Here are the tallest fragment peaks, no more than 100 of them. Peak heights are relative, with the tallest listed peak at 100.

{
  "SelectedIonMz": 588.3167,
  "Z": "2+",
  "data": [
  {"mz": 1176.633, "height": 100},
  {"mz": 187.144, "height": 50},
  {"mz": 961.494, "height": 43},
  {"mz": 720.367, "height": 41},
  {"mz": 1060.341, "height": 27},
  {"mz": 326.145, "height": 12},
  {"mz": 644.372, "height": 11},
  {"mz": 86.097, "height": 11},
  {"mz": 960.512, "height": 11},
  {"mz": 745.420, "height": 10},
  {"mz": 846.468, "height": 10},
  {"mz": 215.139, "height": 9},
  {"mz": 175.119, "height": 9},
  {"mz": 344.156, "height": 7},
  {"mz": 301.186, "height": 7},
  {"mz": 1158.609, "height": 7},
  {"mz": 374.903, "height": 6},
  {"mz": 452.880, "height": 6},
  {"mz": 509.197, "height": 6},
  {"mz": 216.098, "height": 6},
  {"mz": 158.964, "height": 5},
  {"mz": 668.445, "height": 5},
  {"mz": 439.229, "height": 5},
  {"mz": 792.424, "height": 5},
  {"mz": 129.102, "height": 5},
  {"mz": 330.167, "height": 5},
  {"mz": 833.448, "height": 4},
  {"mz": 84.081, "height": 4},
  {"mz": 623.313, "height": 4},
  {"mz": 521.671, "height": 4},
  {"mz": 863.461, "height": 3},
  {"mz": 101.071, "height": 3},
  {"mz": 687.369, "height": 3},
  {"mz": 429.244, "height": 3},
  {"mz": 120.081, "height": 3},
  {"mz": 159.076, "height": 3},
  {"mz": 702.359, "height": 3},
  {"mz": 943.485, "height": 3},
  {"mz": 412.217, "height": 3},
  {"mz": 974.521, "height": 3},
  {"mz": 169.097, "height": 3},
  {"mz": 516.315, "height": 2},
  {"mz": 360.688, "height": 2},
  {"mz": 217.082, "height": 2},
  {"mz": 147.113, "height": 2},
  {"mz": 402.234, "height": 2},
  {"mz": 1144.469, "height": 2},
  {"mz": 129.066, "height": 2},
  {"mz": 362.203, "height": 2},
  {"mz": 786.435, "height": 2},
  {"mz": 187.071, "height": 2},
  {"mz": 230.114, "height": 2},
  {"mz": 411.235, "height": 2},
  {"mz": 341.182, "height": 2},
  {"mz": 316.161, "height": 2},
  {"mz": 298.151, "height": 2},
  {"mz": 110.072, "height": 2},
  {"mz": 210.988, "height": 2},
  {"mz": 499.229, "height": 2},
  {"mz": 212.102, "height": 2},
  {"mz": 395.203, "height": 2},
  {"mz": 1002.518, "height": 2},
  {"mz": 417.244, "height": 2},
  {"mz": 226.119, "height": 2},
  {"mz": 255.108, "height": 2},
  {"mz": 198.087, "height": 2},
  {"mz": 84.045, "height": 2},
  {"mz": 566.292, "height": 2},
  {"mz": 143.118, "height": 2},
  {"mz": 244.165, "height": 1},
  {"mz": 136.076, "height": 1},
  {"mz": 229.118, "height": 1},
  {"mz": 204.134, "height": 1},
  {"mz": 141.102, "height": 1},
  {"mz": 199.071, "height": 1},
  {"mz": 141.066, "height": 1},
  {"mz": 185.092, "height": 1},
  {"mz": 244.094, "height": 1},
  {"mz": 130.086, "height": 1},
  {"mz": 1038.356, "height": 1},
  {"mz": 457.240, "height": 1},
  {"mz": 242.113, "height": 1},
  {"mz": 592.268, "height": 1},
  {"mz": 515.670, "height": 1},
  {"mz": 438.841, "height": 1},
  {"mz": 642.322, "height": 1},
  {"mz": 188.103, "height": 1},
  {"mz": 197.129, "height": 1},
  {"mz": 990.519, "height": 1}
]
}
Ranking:
#1 TIDTTGAVLER | 0.99
Mods: none; Elemental formula: C49H86N14O19; Precursor error: -0.4 ppm; Bonds covered: 7 of 10; Protein: Putative peptidase M50 (NVIE_006490, A0A060HH13); Protein's organism: Nitrososphaera viennensis; Order taken from the database: T1-I2, G6-A7, L9-E10
Peak identities: 175.12 = y1 | 417.24 = y3 | 516.32 = y4 | 644.37 = y6 | 745.42 = y7 | 846.47 = y8 | 961.49 = y9 | 215.14 = b2 | 330.17 = b3 | 943.49 = y9-H2O | 197.13 = b2-H2O | 187.14 = a2 | 212.10 = TGA-H2O internal | 230.11 = TGA internal | 84.05 = Imm-E-H2O | 86.10 = Imm-L/I

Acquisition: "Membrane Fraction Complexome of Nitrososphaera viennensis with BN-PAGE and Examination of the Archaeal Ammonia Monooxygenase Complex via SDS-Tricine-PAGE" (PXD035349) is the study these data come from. The specimen is from Nitrososphaera viennensis EN76. The sample: strain: EN76; material: membrane fraction; medium: freshwater medium with ammonium chloride and pyruvate; setting: continuous bioreactor culture; extract: n-dodecyl-beta-D-maltoside solubilised membrane proteins, gel bands. The proteins had been digested by trypsin. Acquisition instrument: Q Exactive HF. Fragment m/z values are singly charged equivalents where a charge could be assigned, and as recorded otherwise.